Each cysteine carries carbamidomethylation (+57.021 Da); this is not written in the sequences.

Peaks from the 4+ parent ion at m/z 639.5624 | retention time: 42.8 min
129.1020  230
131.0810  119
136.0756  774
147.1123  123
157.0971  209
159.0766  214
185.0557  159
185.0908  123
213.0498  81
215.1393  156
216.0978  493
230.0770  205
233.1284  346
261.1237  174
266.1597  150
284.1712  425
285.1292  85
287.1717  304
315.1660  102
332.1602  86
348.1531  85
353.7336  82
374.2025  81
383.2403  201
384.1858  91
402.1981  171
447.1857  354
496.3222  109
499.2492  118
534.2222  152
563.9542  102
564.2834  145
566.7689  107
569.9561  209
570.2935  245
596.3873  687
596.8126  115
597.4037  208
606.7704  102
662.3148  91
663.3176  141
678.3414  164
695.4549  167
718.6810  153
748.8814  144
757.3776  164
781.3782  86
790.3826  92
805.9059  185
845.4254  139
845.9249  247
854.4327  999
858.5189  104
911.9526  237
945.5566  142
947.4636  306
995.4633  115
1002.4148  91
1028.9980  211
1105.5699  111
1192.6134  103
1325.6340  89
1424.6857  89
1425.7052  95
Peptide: TGGVSPYADPNTCRGDSGGPLIVHK, 0.99
Mods: only the fixed ones; Mass error: -1.1 ppm; Bond coverage: 15 of 24; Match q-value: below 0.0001; From protein: Complement factor B (CFB, P00751); Residues: 683-707; Protein's organism: Homo sapiens; Observed mass: 2554.220 Da; Residues whose order the peaks leave open: T1-G2, T12-G19, P20-L21
Marked peaks: 147.1123 -> y1 | 284.1712 -> y2 | 383.2403 -> y3 | 496.3222 -> y4 | 353.7336 -> y6^2 | 748.8814 -> y14^2 | 805.9059 -> y15^2 | 854.4327 -> y16^2 | 569.9561 -> y16^3 | 911.9526 -> y17^2 | 947.4636 -> y18^2 | 1028.9980 -> y19^2 | 718.6810 -> y20^3 | 159.0766 -> b2 | 216.0978 -> b3 | 315.1660 -> b4 | 402.1981 -> b5 | 499.2492 -> b6 | 662.3148 -> b7 | 129.1020 -> y1-18 | 266.1597 -> y2-18 | 845.4254 -> y16-18^2 | 845.9249 -> y16-17^2 | 384.1858 -> b5-18 | 131.0810 -> a2 | 287.1717 -> a4 | 374.2025 -> a5 | 157.0971 -> internal-GV | 185.0908 -> internal-SP | 233.1284 -> internal-PY-28 | 261.1237 -> internal-PY | 332.1602 -> internal-PYA | 348.1531 -> internal-SPY | 447.1857 -> internal-PYAD | 136.0756 -> Y immonium | 570.2935 -> y16^3 M+1

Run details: The sample derives from Homo sapiens. Sample conditions: material: L-PRF conditioned medium; extract: conditioned medium, 3 kDa ultrafiltration. The digesting enzyme was trypsin. Note that the data were acquired on LTQ Orbitrap Elite with HCD fragmentation.